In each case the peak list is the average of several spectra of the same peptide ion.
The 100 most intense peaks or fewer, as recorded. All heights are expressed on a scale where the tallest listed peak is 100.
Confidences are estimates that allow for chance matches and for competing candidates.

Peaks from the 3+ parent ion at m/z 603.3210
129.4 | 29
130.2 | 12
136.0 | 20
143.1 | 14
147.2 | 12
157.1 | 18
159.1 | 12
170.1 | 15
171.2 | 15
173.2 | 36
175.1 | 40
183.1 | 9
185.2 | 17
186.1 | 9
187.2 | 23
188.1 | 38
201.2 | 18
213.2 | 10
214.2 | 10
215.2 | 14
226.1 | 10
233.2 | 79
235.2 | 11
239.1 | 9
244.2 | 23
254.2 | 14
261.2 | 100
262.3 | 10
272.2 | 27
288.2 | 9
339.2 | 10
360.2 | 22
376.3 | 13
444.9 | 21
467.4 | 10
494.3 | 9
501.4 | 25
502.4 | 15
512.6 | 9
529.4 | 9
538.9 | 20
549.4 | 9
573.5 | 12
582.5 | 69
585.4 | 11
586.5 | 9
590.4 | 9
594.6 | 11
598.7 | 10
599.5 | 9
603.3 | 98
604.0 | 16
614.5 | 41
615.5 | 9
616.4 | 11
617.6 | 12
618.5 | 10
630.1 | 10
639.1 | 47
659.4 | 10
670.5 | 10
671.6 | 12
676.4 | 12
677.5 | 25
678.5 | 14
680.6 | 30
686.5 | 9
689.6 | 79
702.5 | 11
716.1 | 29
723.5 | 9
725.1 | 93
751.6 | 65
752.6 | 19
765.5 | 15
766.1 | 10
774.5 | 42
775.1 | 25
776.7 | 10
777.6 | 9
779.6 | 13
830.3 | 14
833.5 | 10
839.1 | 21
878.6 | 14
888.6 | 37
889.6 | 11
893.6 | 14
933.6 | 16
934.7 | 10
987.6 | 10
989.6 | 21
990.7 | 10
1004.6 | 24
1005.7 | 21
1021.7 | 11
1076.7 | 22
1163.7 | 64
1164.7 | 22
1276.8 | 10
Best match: MEVATISSTHHLNLVR
Conf.: 0.99
Next best: none in contention
Mods: none
Elemental formula: C77H130N24O24S
Calculated mass: 1806.9411 Da
Order not fixed by the main ion series: N13-V15
Peak identities:
| m/z | ion |
|---|---|
| 175.1 | y1 |
| 501.4 | y4 |
| 614.5 | y5 |
| 751.6 | y6 |
| 888.6 | y7 |
| 444.9 | y7++ |
| 989.6 | y8 |
| 1076.7 | y9 |
| 538.9 | y9++ |
| 1163.7 | y10 |
| 582.5 | y10++ |
| 1276.8 | y11 |
| 639.1 | y11++ |
| 689.6 | y12++ |
| 725.1 | y13++ |
| 774.5 | y14++ |
| 839.1 | y15++ |
| 261.2 | b2 |
| 360.2 | b3 |
| 529.4 | b10++ |
| 233.2 | a2 |
| 615.5 | y5 13C |
| 752.6 | y6 13C |
| 889.6 | y7 13C |
| 990.7 | y8 13C |
| 1164.7 | y10 13C |

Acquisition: This sample is of Zea mays origin. Method used for fragmentation: HCD. The fragment scans are low resolution (about ±0.5 m/z).